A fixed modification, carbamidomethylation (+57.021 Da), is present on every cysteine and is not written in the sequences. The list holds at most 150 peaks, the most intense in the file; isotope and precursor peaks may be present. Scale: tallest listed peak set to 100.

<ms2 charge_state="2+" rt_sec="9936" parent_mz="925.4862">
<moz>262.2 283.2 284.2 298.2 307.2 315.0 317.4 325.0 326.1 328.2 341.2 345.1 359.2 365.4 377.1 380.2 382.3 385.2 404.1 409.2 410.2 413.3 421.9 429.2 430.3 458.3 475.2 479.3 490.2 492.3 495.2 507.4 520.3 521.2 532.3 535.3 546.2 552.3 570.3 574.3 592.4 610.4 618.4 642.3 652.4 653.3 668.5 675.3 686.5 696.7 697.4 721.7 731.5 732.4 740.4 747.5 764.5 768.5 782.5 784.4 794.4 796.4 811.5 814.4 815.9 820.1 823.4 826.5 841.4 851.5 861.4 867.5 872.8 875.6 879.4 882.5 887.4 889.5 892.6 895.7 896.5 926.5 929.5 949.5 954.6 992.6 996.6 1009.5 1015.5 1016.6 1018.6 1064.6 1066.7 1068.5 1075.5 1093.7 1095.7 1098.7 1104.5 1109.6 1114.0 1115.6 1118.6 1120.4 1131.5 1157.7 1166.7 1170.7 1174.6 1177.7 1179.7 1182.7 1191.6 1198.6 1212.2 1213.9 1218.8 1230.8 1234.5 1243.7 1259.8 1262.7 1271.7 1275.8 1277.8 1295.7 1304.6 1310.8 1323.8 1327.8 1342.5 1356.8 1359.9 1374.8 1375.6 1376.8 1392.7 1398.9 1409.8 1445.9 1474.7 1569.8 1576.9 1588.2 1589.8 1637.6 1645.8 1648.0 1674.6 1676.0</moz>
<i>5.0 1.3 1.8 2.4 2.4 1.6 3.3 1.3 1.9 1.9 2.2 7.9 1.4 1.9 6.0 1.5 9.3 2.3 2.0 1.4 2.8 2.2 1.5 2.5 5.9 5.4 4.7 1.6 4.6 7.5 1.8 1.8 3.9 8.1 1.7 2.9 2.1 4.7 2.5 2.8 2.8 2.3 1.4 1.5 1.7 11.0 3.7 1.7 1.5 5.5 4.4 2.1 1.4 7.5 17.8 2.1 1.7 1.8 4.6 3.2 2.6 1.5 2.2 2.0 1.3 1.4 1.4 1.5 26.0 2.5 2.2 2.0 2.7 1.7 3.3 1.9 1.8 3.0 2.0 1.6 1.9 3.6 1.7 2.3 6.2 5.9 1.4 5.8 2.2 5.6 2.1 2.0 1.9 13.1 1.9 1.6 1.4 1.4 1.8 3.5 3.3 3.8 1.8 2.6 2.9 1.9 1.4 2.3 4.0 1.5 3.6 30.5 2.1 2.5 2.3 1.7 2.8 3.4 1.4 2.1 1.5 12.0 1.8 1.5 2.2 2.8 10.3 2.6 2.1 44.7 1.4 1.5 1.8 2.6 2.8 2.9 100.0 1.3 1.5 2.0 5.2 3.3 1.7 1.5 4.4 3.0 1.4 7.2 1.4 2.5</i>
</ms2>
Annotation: y_2 262.2 | y_3 377.1 | y_4 490.2 | y_5 653.3 | y_6 740.4 | y_7 841.4 | y_8 954.6 | y_9 1068.5 | y_10 1182.7 | y_11 1295.7 | y_12 1392.7 | b_5 458.3 | b_7 668.5 | b_8 782.5 | b_10 1009.5 | b_16 1676.0 | y_12-18 1374.8 | b_9-17 879.4 | b_10-17 992.6 | a_5 430.3
Possible peptides: {"VLGGMPINNLTSYLDSR": "firm"}
Mods: none
Elemental formula: C80H132N22O26S
Backbone bonds with an ion: 12 of 16
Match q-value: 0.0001
Neutral mass: 1848.958 Da
Order not fixed by the main ion series: V1-M5

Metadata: organism=Leishmania donovani. Sample conditions: strain: HU3; material: promastigote cells; time: mid-logarithmic growth phase; medium: RPMI with 10% fetal bovine serum and hemin. The proteins had been digested by trypsin. Instrument = LTQ Orbitrap Velos. Fragment masses are of low resolution, good to about 0.5 m/z.